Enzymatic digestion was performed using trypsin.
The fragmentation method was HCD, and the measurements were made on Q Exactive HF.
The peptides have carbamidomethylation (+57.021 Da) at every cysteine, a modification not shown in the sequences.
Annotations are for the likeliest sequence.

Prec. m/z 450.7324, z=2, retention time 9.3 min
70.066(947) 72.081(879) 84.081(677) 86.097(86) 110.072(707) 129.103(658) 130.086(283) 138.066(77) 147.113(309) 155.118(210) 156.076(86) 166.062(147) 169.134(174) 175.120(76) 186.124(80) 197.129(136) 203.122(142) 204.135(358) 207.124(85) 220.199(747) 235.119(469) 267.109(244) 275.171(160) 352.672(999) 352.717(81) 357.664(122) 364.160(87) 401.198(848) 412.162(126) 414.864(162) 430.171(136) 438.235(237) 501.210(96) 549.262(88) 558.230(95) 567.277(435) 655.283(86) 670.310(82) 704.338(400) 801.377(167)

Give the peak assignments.
- 70.066: imm(P)
- 72.081: imm(V)
- 84.081: imm(K-NH3)
- 110.072: imm(H)
- 129.103: y1-H2O
- 130.086: y1-NH3
- 147.113: y1
- 169.134: a2
- 186.124: y2-H2O
- 197.129: b2
- 204.135: y2
- 207.124: PH-CO internal
- 235.119: PH internal
- 267.109: HE internal
- 275.171: y3
- 352.672: y6 2+
- 364.160: PHE internal
- 401.198: y7 2+
- 412.162: HEY-H2O internal
- 430.171: HEY internal
- 438.235: y4
- 501.210: HEYA internal
- 549.262: y5-H2O
- 567.277: y5
- 655.283: PHEYAG internal
- 704.338: y6

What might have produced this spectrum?
#1 VPHEYAGK [99%]

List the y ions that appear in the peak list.
y1, y2, y3, y4, y5, y6 and y7.